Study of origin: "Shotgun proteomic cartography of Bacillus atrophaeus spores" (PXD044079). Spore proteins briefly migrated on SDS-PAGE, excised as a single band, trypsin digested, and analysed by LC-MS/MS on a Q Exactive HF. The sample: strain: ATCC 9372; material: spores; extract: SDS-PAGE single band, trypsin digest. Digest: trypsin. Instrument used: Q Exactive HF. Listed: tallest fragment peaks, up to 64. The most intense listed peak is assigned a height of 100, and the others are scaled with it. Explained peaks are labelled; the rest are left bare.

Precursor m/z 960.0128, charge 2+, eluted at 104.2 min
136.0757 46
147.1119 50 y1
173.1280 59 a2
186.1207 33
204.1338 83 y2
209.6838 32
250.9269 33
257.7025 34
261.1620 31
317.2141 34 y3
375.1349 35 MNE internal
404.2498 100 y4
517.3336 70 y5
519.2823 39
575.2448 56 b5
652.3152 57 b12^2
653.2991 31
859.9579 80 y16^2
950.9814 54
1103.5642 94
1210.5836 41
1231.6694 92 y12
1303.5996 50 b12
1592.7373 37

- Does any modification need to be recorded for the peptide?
  No, there is none to report.

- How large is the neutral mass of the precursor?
  Taking the proton mass 1.00728 off the m/z and then multiplying by 2 gives 1918.011 Da.

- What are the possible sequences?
  TVMNELKDSGLDVISIGK, probability 99%